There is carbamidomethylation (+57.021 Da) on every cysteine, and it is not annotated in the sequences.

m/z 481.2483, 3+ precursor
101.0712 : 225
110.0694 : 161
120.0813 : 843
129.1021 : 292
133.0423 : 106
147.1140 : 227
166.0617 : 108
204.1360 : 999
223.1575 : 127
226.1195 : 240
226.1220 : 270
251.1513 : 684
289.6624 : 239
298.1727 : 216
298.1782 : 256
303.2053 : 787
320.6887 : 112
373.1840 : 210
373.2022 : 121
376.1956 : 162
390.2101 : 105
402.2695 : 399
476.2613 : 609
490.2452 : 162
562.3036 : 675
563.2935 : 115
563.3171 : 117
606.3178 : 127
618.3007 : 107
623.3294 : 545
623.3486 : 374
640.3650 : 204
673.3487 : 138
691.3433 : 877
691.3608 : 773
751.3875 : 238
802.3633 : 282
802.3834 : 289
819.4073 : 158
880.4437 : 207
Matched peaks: 204.14 y2; 691.34 y6; 120.08 immonium F; 303.21 y3; 251.15 b2; 562.30 y5; 476.26 b4; 623.33 b5; 402.27 y4; 129.10 y1-H2O; 802.38 y7-NH3; 226.12 int PQ; 751.39 b6; 147.11 y1; 101.07 immonium Q; 373.18 int PQF; 880.44 b7; 376.20 b6²⁺; 110.07 immonium H; 819.41 y7; 673.35 y6-H2O; 223.16 a2; 606.32 b5-NH3; 133.04 immonium C(cam)
Peptide call: LHPQFQECVVGK
Match confidence: near certain, 99%
Competing matches: -
Explained intensity: 72% | Backbone bonds with an ion: 9 of 11 | Stretches of unproven order: L1-H2, P3-Q4

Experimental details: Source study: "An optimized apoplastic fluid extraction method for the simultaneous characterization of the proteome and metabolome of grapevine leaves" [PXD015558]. The sample was taken from Vitis vinifera. Conditions of this sample: material: leaf apoplastic fluid; extract: apoplastic proteins, methanol/ammonium acetate precipitated, in-gel trypsin digest. Protein digestion was performed with trypsin. The mass spectrometer was TripleTOF 6600.